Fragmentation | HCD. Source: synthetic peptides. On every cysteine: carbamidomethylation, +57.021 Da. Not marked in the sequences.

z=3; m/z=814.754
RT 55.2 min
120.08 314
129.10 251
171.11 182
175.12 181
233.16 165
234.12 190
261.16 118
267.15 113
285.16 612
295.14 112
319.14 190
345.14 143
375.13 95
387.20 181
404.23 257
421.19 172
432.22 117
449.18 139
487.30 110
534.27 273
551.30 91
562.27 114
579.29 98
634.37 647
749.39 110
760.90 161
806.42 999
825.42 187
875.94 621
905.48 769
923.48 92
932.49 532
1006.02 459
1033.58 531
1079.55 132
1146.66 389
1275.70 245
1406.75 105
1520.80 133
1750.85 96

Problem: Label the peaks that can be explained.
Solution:
* 120.08 = F immonium
* 171.11 = b2
* 175.12 = y1
* 233.16 = internal-FI-CO
* 261.16 = internal-FI
* 267.15 = b3-H2O
* 285.16 = b3
* 295.14 = internal-FF
* 319.14 = internal-GNF
* 345.14 = internal-TEN
* 375.13 = internal-ENM
* 404.23 = a4
* 432.22 = b4
* 487.30 = y5
* 551.30 = a5
* 562.27 = b5-NH3
* 579.29 = b5
* 634.37 = y6
* 749.39 = y7
* 760.90 = y14++
* 806.42 = y8
* 825.42 = y15++
* 875.94 = y16++
* 905.48 = y9
* 923.48 = y17-H2O++
* 932.49 = y17++
* 1006.02 = y18++
* 1033.58 = y10
* 1079.55 = y19++
* 1146.66 = y11
* 1275.70 = y12
* 1406.75 = y13
* 1520.80 = y14

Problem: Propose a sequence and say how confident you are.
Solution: LGNFFITENMELKVGDFGLAAR (0.99)

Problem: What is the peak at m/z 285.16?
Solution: The peak at m/z 285.16 is the ion b3, which here means the first 3 residues (LGN), charge 1+.

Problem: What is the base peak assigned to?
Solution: It is y8 at m/z 806.42: the last 8 residues (GDFGLAAR), charge 1+.

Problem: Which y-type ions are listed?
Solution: y1, y5, y6, y7, y8, y9, y10, y11, y12, y13, y14, y15, y16, y17, y18 and y19.